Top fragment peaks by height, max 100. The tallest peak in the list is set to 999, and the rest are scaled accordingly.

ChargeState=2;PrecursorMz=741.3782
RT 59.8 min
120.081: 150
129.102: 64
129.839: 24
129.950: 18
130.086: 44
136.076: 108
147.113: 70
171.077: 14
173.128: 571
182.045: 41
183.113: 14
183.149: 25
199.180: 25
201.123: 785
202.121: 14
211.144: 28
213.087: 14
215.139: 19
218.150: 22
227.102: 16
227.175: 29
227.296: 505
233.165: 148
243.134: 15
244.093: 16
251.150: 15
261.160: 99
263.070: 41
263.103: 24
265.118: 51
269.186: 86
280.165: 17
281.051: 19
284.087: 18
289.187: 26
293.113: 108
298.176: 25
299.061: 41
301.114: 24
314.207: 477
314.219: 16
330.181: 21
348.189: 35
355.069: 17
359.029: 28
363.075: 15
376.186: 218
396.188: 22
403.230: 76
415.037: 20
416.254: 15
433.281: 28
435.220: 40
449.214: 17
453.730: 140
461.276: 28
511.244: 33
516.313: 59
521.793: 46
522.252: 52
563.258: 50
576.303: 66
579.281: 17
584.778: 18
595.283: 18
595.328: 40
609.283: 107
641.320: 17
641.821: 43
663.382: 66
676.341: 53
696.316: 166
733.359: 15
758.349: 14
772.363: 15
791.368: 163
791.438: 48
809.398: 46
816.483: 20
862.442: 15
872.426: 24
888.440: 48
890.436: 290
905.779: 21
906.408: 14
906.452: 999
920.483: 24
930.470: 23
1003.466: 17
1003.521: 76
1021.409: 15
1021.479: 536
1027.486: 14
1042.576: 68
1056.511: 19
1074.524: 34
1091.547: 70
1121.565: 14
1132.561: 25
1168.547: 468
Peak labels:
147.11 y1 +K
348.19 y3 +SN
435.22 y4 +S
522.25 y5 +S
609.28 y6 +S
696.32 y7 +S
809.40 y8 +L
906.45 y9 +P
453.73 y9^2
1021.48 y10 +D
511.24 y10^2
1168.55 y11 +F
584.78 y11^2
641.32 y12^2 +L
201.12 b2 +SL
314.21 b3 +L
461.28 b4 +F
576.30 b5 +D
129.10 y1-H2O
130.09 y1-NH3
330.18 y3-H2O
888.44 y9-H2O
1003.47 y10-H2O
183.11 b2-H2O
173.13 a2
433.28 a4
183.15 internal PL-CO
199.18 internal LL-CO
211.14 internal PL
213.09 internal DP
227.18 internal LL
233.17 internal LF-CO
261.16 internal LF
263.10 internal FD
280.17 internal PLS-H2O
298.18 internal PLS
376.19 internal LFD
120.08 immonium F
Putative peptide: SLLFDPLSSSSSNK (prob. 0.99)
Modifications: none; Error: +0.6 ppm; Bonds covered: 11 of 13; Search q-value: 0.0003; Protein match: Aminopeptidase N (ANPEP, P15144); Organism: Homo sapiens; Order not shown by the fragments: S1-L2, S12-N13

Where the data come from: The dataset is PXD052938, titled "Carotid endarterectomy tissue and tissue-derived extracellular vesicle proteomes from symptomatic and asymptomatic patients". The material is from Homo sapiens. The peptides result from digestion with trypsin. How were the spectra acquired? On Orbitrap Exploris 480, using HCD.